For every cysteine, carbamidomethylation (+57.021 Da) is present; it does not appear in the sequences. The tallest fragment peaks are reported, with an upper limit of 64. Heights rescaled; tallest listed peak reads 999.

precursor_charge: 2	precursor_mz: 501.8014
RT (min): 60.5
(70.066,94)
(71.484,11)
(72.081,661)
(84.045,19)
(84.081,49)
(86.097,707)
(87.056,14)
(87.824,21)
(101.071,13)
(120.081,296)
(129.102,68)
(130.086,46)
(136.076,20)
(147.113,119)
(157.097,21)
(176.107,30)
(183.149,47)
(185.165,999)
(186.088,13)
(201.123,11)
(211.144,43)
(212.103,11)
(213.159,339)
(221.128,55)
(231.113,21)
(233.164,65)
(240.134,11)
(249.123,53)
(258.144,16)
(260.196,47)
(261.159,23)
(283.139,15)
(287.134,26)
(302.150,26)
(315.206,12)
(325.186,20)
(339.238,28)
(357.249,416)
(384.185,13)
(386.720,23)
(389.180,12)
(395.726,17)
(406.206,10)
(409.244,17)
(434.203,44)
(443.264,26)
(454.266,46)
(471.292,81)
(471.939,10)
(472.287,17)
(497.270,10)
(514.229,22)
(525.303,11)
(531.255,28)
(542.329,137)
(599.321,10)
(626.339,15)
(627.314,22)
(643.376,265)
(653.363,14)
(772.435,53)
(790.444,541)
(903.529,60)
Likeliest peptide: VLFTANPLK
Est. probability: 99%
Elemental formula: C48H79N11O12; Theoretical neutral mass: 1001.5910 Da; Error: -2.7 ppm; Matched intensity: 93%; Cleavages seen: 8 of 8; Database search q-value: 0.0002; Organism: Segatella baroniae; Precursor neutral mass: 1001.588 Da; Order taken from the database: none
Peak identities: 70.066 -> imm. P, 72.081 -> imm. V, 84.081 -> imm. K-NH3, 86.097 -> imm. L/I, 87.056 -> imm. N, 120.081 -> imm. F, 129.102 -> y1-H2O, 130.086 -> y1-NH3, 147.113 -> y1, 183.149 -> int(PL-CO), 185.165 -> a2, 186.088 -> int(AN), 211.144 -> int(PL), 212.103 -> int(NP), 213.159 -> b2, 221.128 -> int(FT-CO), 231.113 -> int(FT-H2O), 233.164 -> int(LF-CO), 249.123 -> int(FT), 260.196 -> y2, 261.159 -> int(LF), 283.139 -> int(ANP), 287.134 -> int(TAN), 325.186 -> int(NPL), 339.238 -> y3-H2O, 357.249 -> y3, 384.185 -> int(TANP), 386.720 -> y7-H2O^2, 395.726 -> y7^2, 434.203 -> int(FTAN), 443.264 -> b4-H2O, 454.266 -> y4-NH3, 471.292 -> y4, 525.303 -> y5-NH3, 542.329 -> y5, 643.376 -> y6, 772.435 -> y7-H2O, 790.444 -> y7, 903.529 -> y8

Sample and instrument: Species sampled: Segatella baroniae B14. Conditions of this sample: strain: B14; material: cells; medium: M2-B. Digest: trypsin. MS2 spectra: HCD, acquired on Q Exactive HF.